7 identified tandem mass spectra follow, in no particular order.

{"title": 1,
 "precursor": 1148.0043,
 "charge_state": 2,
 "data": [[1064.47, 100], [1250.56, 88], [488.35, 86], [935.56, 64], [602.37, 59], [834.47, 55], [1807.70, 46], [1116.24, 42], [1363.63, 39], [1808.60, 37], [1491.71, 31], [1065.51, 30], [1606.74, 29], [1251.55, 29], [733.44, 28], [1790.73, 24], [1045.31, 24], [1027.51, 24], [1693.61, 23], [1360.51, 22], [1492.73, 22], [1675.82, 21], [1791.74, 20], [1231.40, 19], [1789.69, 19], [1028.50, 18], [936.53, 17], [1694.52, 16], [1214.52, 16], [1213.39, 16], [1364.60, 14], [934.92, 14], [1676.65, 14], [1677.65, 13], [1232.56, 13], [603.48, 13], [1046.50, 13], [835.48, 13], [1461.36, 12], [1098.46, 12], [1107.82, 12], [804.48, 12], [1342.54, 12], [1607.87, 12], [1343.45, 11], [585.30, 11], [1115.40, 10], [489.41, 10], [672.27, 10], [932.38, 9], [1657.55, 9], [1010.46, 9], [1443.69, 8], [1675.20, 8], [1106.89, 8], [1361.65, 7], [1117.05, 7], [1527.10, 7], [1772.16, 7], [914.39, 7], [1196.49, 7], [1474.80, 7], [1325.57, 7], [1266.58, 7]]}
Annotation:
488.35 → y4
602.37 → y5 +N
733.44 → y6 +M
834.47 → y7 +T
935.56 → y8 +T
1064.47 → y9 +E
1250.56 → y10 +W
1363.63 → y11 +L
1491.71 → y12 +Q
1606.74 → y13 +D
804.48 → b8
932.38 → b9 +Q
1045.31 → b10 +L
1231.40 → b11 +W
1360.51 → b12 +E
1693.61 → b15 +TTM
1807.70 → b16 +N
585.30 → y5-NH3
1474.80 → y12-NH3
672.27 → b7-NH3
914.39 → b9-H2O
1027.51 → b10-H2O
1213.39 → b11-H2O
1214.52 → b11-NH3
1342.54 → b12-H2O
1443.69 → b13-H2O
1675.82 → b15-H2O
1789.69 → b16-H2O
1790.73 → b16-NH3
489.41 → y4 isotope
603.48 → y5 isotope
835.48 → y7 isotope
936.53 → y8 isotope
1028.50 → b10-H2O isotope
1046.50 → b10 isotope
1065.51 → y9 isotope
1232.56 → b11 isotope
1251.55 → y10 isotope
1343.45 → b12-H2O isotope
1361.65 → b12 isotope
1364.60 → y11 isotope
1492.73 → y12 isotope
1607.87 → y13 isotope
1676.65 → b15-H2O isotope
1694.52 → b15 isotope
1808.60 → b16 isotope
Best match: GLGEM[+15.9949]NADQLWETTMNPESR, 99%
Formula: C94H147N27O36S2; Monoisotopic mass: 2293.9943 Da; Matched intensity: 85%; Cleavages seen: 10 of 19; Stretches of unproven order: G1-A7, P17-R20

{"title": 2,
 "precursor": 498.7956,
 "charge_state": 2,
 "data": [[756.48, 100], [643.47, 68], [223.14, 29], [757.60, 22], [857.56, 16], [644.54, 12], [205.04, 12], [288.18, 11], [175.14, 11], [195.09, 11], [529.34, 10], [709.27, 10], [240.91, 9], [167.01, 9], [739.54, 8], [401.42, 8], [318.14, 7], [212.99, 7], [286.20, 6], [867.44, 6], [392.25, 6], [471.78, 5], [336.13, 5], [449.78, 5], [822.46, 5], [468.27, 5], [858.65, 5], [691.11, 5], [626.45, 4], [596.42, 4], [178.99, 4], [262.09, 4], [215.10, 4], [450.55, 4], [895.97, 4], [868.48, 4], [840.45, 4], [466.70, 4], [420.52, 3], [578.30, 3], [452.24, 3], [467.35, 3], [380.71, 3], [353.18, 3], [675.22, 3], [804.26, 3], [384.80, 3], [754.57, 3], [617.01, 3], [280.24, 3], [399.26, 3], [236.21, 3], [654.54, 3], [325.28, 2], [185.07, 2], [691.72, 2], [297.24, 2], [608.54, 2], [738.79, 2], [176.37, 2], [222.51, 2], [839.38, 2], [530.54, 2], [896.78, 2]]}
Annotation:
175.14 → y1 +R
288.18 → y2 +I
401.42 → y3 +L
529.34 → y4 +Q
643.47 → y5 +N
756.48 → y6 +I
857.56 → y7 +T
468.27 → b4
596.42 → b5 +Q
709.27 → b6 +L
822.46 → b7 +I
626.45 → y5-NH3
739.54 → y6-NH3
840.45 → y7-NH3
223.14 → b2-H2O
336.13 → b3-H2O
578.30 → b5-H2O
530.54 → y4 isotope
644.54 → y5 isotope
757.60 → y6 isotope
858.65 → y7 isotope
Best match: [+42.0106]-PTINQLIR, 99%
Formula: C44H77N13O13; Monoisotopic mass: 995.5764 Da; Matched intensity: 66%; Cleavages seen: 7 of 7; Stretches of unproven order: none

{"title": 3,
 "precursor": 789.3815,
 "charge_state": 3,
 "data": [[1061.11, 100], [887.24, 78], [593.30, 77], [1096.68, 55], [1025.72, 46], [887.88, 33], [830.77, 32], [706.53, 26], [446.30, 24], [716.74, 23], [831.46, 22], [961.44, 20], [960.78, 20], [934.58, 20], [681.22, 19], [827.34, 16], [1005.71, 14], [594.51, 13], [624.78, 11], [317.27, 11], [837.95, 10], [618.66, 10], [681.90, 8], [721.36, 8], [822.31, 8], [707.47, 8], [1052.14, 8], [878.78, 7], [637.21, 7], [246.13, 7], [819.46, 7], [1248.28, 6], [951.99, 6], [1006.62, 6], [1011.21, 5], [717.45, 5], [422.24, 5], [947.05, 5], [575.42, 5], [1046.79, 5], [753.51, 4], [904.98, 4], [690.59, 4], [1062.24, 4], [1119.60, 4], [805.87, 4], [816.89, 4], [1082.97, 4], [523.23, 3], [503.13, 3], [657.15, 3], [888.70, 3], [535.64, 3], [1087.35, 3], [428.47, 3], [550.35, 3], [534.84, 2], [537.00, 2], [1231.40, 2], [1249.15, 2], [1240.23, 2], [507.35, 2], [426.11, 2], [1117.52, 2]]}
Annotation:
246.13 → y2 +AR
317.27 → y3 +A
446.30 → y4 +E
593.30 → y5 +F
706.53 → y6 +L
819.46 → y7 +I
934.58 → y8 +D
1005.71 → y9 +A
657.15 → b5
827.34 → b7 +AV
1119.60 → b9 +YE
681.22 → b11^2+ +EI
716.74 → b12^2+ +A
830.77 → b14^2+ +DI
887.24 → b15^2+ +L
961.44 → b16^2+ +F
1025.72 → b17^2+ +E
1061.11 → b18^2+ +A
1096.68 → b19^2+ +A
575.42 → y5-H2O
624.78 → b10^2+ or y11^2+
822.31 → b14-H2O^2+ or b14-NH3^2+
707.47 → y6 isotope
1006.62 → y9 isotope
Best match: HDQFEAVYEEIADILFEAAR, 99%
Formula: C107H156N26O35; Monoisotopic mass: 2365.1226 Da; Matched intensity: 71%; Cleavages seen: 12 of 19; Stretches of unproven order: H1-E5, A6-V7, Y8-E9, E10-I11

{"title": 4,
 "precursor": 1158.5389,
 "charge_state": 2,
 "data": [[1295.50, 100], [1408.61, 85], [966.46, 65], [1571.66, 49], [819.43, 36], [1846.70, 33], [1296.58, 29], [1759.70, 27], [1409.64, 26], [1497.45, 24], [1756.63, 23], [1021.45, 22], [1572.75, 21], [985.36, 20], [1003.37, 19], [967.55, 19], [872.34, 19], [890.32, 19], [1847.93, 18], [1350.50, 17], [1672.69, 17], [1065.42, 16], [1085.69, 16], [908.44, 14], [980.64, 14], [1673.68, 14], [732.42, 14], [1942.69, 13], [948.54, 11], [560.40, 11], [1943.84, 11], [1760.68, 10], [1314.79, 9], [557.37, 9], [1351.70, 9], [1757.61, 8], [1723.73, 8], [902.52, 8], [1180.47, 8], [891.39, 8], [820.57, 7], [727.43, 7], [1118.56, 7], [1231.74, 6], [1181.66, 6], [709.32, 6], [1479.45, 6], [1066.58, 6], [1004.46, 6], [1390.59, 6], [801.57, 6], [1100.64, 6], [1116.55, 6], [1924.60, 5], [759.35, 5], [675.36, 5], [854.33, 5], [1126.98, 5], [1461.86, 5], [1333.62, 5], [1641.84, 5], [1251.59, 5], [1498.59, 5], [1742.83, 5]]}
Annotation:
560.40 → y4
675.36 → y5 +D
732.42 → y6 +G
819.43 → y7 +S
966.46 → y8 +M[+15.9949]
1065.42 → y9 +V
1180.47 → y10 +D
1295.50 → y11 +D
1408.61 → y12 +I
1571.66 → y13 +Y
1672.69 → y14 +T
1759.70 → y15 +S
1846.70 → y16 +S
980.64 → y17^2+ +L
557.37 → b6
908.44 → b9 +STY
1021.45 → b10 +I
1251.59 → b12 +DD
1350.50 → b13 +V
1641.84 → b16 +M[+15.9949]SG
1756.63 → b17 +D
1942.69 → b18 +W
1390.59 → y12-H2O
1742.83 → y15-NH3
727.43 → b8-H2O
890.32 → b9-H2O
1003.37 → b10-H2O
1118.56 → b11-H2O
1333.62 → b13-NH3
820.57 → y7 isotope
967.55 → y8 isotope
1066.58 → y9 isotope
1181.66 → y10 isotope
1296.58 → y11 isotope
1351.70 → b13 isotope
1409.64 → y12 isotope
1572.75 → y13 isotope
1673.68 → y14 isotope
1757.61 → b17 isotope
1760.68 → y15 isotope
1943.84 → b18 isotope
Best match: GDLALSSTYIDDVM[+15.9949]SGDWQVK, 99%
Formula: C100H154N24O37S; Monoisotopic mass: 2315.0627 Da; Matched intensity: 79%; Cleavages seen: 15 of 20; Stretches of unproven order: G1-A4, Q19-K21

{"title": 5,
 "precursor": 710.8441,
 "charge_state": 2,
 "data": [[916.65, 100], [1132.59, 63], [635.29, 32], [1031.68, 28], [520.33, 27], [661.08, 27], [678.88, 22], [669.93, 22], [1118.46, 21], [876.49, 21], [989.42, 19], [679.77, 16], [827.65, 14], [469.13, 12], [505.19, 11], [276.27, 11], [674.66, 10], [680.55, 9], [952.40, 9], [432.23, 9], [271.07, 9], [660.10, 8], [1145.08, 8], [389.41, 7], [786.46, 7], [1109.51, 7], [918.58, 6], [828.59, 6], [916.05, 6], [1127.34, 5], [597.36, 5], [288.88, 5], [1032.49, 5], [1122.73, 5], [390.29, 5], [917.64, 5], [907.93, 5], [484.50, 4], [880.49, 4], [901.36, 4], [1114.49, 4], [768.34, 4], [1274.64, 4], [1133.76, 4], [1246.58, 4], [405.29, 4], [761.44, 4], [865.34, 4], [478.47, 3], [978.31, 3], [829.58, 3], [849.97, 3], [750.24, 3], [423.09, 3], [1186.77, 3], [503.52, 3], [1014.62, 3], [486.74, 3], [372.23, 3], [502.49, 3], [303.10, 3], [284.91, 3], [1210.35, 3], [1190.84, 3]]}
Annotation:
276.27 → y2 +TR
389.41 → y3 +L
520.33 → y4 +M
635.29 → y5 +D
916.65 → y8 +PIA
1031.68 → y9 +D
1132.59 → y10 +T
505.19 → b4
786.46 → b7 +PIA
901.36 → b8 +D
1246.58 → b11 +MLT
502.49 → y4-H2O
1114.49 → y10-H2O
271.07 → b2-H2O
768.34 → b7-H2O
917.64 → y8 isotope
1133.76 → y10 isotope
Best match: [+42.0106]-VM[+15.9949]TDPIADMLTR, 99%
Formula: C59H101N15O21S2; Monoisotopic mass: 1419.6738 Da; Matched intensity: 47%; Cleavages seen: 8 of 11; Stretches of unproven order: V1-M2, P5-A7

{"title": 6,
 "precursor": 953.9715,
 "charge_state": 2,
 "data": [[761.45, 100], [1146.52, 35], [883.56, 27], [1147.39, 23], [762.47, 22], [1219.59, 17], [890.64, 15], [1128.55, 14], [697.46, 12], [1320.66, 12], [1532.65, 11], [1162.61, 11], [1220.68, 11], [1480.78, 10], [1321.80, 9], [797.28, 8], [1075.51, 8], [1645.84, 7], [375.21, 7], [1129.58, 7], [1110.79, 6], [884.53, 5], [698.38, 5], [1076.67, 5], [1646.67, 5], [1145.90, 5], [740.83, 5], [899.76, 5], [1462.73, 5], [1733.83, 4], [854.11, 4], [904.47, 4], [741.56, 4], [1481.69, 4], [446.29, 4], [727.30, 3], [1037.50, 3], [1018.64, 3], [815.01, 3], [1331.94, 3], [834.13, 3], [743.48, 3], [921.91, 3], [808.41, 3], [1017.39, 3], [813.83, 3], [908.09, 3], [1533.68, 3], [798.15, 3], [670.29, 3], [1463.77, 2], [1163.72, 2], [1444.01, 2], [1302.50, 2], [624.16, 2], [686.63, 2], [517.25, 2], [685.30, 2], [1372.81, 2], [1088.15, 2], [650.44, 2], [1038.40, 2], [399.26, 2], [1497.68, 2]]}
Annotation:
375.21 → y3 +LSR
446.29 → y4 +A
517.25 → y5 +A
761.45 → y7 +PM[+15.9949]
890.64 → y8 +E
1075.51 → y10 +QG
1162.61 → y11 +S
1219.59 → y12 +G
1320.66 → y13 +T
1480.78 → y14 +C[+57.0215]
740.83 → y14^2+
797.28 → y15^2+ +L
854.11 → y16^2+ +I
904.47 → y17^2+ +T
1017.39 → b10
1146.52 → b11 +E
1532.65 → b15
1645.84 → b16 +L
743.48 → y7-H2O
1302.50 → y13-H2O
1462.73 → y14-H2O
670.29 → b6-H2O
727.30 → b7-H2O
1128.55 → b11-H2O
1372.81 → b13-H2O
399.26 → a4
762.47 → y7 isotope
1076.67 → y10 isotope
1147.39 → b11 isotope
1163.72 → y11 isotope
1220.68 → y12 isotope
1321.80 → y13 isotope
1481.69 → y14 isotope
1533.68 → b15 isotope
1646.67 → b16 isotope
Best match: VTILC[+57.0215]TGSQGEPM[+15.9949]AALSR, 98%
Formula: C78H135N23O28S2; Monoisotopic mass: 1905.9288 Da; Matched intensity: 75%; Cleavages seen: 14 of 17; Stretches of unproven order: Q9-G10, P12-M13, S17-R18

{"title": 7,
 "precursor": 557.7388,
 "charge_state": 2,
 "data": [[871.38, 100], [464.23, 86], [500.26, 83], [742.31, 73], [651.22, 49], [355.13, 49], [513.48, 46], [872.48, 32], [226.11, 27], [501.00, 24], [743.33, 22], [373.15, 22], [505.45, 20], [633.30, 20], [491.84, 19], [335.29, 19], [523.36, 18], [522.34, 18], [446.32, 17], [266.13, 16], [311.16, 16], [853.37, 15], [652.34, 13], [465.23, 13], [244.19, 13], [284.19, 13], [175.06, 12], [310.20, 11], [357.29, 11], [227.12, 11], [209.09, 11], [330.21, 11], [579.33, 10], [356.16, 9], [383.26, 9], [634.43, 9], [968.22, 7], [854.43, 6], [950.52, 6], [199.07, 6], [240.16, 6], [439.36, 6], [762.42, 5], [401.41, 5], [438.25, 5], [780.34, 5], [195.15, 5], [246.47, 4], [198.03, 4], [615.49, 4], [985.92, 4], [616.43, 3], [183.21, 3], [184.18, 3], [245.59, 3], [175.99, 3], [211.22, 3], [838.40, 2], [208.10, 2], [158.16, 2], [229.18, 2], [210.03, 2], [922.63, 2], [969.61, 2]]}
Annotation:
335.29 → y3 +GMK
464.23 → y4 +E
579.33 → y5 +D
742.31 → y6 +Y
871.38 → y7 +E
500.26 → y8^2+ +K
244.19 → b2 +DK
373.15 → b3 +E
651.22 → b5 +YD
780.34 → b6 +E
853.37 → y7-H2O
226.11 → b2-H2O
355.13 → b3-H2O
633.30 → b5-H2O
762.42 → b6-H2O
950.52 → b8-H2O
465.23 → y4 isotope
634.43 → b5-H2O isotope
652.34 → b5 isotope
743.33 → y6 isotope
872.48 → y7 isotope
Best match: DKEYDEGMK, 99%
Formula: C46H71N11O19S; Monoisotopic mass: 1113.4648 Da; Matched intensity: 64%; Cleavages seen: 6 of 8; Stretches of unproven order: G7-K9

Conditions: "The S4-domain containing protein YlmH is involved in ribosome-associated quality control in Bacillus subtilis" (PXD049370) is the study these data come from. Source species: Bacillus subtilis subsp. subtilis str. 168. The study looks for new ribosome rescue factors in Bacillus subtilis and identifies YlmH as a ribosome-associated quality control factor. Proteomics of anti-FLAG pull-downs (YlmH-FLAG, other tagged proteins and an untagged control) confirmed that YlmH co-purifies with 50S ribosomal subunit proteins. Proteolytic enzyme: trypsin. Instrument of acquisition: Q Exactive Plus. Low-resolution MS/MS; allow 0.5 m/z on fragment masses.